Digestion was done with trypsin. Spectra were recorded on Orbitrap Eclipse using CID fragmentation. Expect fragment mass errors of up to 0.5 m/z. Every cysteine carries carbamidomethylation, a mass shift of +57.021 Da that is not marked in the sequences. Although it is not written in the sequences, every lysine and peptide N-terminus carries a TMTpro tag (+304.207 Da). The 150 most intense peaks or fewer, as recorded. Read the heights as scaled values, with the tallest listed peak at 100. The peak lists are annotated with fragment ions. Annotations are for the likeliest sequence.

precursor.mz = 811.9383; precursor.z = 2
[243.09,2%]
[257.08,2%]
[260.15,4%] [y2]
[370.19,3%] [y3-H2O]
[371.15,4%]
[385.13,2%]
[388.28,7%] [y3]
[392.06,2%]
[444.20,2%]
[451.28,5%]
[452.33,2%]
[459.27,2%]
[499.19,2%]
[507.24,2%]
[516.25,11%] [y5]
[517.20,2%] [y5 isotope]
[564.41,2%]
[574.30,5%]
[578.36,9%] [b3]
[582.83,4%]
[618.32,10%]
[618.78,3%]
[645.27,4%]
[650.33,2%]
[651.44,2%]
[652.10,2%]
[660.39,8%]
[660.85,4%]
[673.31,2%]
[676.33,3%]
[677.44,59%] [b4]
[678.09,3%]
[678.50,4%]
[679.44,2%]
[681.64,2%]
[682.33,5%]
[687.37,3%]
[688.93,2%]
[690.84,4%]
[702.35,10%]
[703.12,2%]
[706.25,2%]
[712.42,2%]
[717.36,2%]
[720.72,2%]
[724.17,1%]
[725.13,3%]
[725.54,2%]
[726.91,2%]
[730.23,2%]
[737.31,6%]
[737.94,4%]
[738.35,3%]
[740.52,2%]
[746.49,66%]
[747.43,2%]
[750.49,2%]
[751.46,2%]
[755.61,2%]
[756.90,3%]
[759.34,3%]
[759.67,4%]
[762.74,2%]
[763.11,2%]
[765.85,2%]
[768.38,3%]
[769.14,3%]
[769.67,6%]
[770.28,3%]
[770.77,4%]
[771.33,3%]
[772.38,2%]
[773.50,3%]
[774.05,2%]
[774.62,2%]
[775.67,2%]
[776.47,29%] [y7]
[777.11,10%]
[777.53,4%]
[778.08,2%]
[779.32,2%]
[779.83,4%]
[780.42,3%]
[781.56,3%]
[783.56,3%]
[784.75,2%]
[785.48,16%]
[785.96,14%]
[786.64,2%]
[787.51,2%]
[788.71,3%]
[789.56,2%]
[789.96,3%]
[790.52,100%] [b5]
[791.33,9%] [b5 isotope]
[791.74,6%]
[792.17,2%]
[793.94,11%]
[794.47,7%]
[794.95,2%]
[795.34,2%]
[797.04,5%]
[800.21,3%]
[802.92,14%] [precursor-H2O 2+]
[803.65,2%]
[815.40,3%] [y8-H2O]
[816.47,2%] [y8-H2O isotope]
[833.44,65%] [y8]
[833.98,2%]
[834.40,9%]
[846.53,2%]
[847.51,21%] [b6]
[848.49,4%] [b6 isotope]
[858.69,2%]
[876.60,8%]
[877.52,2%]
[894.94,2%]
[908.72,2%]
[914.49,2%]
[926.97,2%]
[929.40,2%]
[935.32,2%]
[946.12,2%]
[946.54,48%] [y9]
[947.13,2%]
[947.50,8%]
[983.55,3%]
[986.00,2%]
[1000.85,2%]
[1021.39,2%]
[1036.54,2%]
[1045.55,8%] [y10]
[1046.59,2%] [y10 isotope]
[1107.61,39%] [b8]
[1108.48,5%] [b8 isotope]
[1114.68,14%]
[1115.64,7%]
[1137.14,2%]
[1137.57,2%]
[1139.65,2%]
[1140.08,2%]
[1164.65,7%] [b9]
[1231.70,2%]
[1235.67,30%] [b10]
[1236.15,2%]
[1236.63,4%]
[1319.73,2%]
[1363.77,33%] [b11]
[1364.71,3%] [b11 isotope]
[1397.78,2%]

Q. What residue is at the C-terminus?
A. Leucine or isoleucine [L/I].

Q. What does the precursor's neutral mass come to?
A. First m/z − 1.00728, then × 2: 1621.862 Da.

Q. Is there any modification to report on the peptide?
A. No reportable modification.

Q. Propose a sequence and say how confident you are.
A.
1. SDAVLGPYGAQQL: 99%

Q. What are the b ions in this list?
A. b3, b4, b5, b6, b8, b9, b10 and b11.